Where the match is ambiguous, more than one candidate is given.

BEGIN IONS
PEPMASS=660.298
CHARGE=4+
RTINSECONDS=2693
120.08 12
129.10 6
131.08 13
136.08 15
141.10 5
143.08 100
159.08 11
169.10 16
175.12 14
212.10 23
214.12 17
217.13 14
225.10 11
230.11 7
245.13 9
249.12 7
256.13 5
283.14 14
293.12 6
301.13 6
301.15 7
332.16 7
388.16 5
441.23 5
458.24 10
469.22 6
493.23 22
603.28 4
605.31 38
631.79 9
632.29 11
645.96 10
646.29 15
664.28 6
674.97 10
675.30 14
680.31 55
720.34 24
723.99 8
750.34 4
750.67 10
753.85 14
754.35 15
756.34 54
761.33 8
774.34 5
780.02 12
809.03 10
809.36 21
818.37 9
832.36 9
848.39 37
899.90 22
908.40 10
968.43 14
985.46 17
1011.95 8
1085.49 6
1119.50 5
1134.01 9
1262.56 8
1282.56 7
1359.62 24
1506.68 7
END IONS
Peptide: AAASAPFSHYEFPGGYHQDFGPER (very high)
PTMs: none | Calculated monoisotopic mass: 2637.1673 Da | Matched intensity: 93% | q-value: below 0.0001 | Protein: Actin-like protein 6A isoform X1 (LOC113499955, A0A7E5W841) | Protein's organism: Trichoplusia ni | Neutral mass: 2637.163 Da | Order not fixed by the main ion series: G15-Y16, P22-E23
Peak labels: 143.08: b2, 680.31: y12++, 756.34: y19+++, 605.31: y5, 848.39: y7, 720.34: y6, 1359.62: y12, 212.10: int(PGG), 899.90: y15++, 493.23: y8++, 809.36: y14-H2O++, 985.46: y8, 214.12: b3, 169.10: int(AP), 646.29: y16+++ isotope, 136.08: Y immonium, 754.35: y13++ isotope, 217.13: int(PF-CO), 283.14: b4-H2O, 968.43: y16++, 753.85: y13++, 675.30: y17+++ isotope, 175.12: y1, 131.08: int(AS-CO), 780.02: y20+++, 120.08: F immonium, 632.29: int(PFSHY), 225.10: int(SH), 159.08: int(AS), 458.24: y4, 645.96: y16+++, 674.97: y17+++, 809.03: y21+++, 631.79: y11++, 245.13: int(PF), 1134.01: y19++, 818.37: y14++, 1011.95: y17++, 1262.56: y11, 723.99: y18+++, 761.33: int(PFSHYE), 332.16: int(PFS), 301.15: b4, 230.11: int(AAS), 1506.68: y13, 293.12: int(YE), 301.13: int(HY), 1085.49: y18++, 469.22: int(PFSH), 141.10: int(AP-CO), 1119.50: b21++, 388.16: int(SHY), 256.13: int(SAP), 603.28: y10++

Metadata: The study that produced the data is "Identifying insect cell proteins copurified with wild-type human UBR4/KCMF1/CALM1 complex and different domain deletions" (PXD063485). The sample under study is from Trichoplusia ni. Conditions of this sample: strain: High Five cells; material: purified recombinant human UBR4/KCMF1/CALM1 complex with copurified insect proteins; extract: HisTrap affinity and size-exclusion purification. The protein sample was treated with trypsin for digestion. Note that the data were acquired on Orbitrap Exploris 480 with HCD fragmentation.